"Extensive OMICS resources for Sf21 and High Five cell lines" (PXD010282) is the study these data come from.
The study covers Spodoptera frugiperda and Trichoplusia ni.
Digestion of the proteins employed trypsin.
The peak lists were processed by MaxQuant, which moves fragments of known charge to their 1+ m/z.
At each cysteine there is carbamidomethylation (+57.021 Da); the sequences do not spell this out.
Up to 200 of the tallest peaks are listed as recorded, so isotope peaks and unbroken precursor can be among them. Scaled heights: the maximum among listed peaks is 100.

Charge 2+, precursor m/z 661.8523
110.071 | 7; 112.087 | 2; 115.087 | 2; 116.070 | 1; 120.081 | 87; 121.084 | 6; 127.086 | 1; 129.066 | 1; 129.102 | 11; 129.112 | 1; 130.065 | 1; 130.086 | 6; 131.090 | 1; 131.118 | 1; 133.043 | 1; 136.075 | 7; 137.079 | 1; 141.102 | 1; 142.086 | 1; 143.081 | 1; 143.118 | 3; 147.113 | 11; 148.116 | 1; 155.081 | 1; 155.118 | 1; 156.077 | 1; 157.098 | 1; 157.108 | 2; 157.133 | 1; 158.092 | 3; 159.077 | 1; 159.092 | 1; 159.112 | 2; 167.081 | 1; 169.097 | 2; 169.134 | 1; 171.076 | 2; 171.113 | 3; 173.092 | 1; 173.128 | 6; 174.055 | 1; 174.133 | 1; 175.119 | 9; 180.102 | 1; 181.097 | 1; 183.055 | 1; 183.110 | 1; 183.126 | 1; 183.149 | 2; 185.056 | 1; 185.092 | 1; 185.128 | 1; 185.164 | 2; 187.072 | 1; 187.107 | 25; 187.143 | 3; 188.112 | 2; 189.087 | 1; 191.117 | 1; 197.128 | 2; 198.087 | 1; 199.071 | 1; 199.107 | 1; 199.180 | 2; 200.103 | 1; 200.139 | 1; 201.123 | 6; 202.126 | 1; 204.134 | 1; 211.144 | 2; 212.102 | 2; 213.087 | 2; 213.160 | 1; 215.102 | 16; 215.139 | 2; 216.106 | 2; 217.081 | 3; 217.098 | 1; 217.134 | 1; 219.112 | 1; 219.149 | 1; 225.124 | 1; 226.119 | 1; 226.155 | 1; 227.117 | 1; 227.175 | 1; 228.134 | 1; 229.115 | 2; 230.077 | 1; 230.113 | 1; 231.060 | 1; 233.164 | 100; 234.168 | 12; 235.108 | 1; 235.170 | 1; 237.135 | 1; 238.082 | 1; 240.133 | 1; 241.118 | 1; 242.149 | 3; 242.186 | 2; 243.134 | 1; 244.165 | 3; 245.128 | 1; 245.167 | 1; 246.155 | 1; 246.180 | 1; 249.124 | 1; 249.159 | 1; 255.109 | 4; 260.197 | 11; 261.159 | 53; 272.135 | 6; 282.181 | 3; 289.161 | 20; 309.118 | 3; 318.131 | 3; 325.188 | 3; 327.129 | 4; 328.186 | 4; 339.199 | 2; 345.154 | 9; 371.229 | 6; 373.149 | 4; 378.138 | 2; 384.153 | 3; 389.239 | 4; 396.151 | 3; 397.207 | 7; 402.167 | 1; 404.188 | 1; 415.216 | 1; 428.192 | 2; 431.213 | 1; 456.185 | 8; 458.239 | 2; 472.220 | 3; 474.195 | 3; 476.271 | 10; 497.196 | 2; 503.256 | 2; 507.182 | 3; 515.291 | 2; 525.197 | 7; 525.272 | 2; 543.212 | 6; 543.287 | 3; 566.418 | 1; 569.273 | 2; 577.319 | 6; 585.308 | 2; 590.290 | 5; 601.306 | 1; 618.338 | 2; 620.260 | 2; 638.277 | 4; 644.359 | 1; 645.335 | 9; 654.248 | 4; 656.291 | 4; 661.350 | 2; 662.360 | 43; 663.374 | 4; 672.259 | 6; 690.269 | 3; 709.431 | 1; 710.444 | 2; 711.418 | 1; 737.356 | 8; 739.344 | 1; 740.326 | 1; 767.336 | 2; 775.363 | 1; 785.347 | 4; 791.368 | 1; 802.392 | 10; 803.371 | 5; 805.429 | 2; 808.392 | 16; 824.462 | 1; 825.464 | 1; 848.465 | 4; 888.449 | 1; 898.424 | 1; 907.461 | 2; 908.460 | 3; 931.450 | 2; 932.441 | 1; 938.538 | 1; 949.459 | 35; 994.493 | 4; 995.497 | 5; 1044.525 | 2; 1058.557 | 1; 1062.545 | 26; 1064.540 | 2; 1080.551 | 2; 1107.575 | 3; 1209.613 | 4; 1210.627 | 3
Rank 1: IFLFD(-h2o)GATSELK
Certainty: very likely, 85%
PTMs: dehydration on D5; Calculated monoisotopic mass: 1321.6918 Da; Error: -1.3 ppm; Explained intensity: 49%; Bonds covered: 9 of 11; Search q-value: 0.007; Residues whose order the peaks leave open: D5-A7
Peak assignments:
120.081 immonium F
121.084 immonium F 13C
129.066 int(GA)
129.102 y1-H2O
130.086 y1-NH3
131.090 y1-NH3 13C
147.113 y1
148.116 y1 13C
155.081 int(AT-H2O)
171.076 int(TS-H2O)
173.092 int(AT)
189.087 int(TS)
199.071 int(SE-H2O)
212.102 int(GAT-H2O)
215.139 int(EL-CO)
217.081 int(SE)
225.124 int(EL-H2O)
230.113 int(GAT)
233.164 a2
234.168 a2 13C
235.170 a2 13C2
242.186 y2-H2O
243.134 int(EL)
260.197 y2
261.159 b2
318.131 int(TSE)
327.129 int(D(-h2o)GAT)
371.229 y3-H2O
373.149 int(FD(-h2o)GA)
389.239 y3
431.213 int(TSEL)
476.271 y4
577.319 y5
802.392 y8
931.450 y9-H2O
932.441 y9-NH3
949.459 y9
1044.525 y10-H2O
1062.545 y10
1209.613 y11
1210.627 y11 13C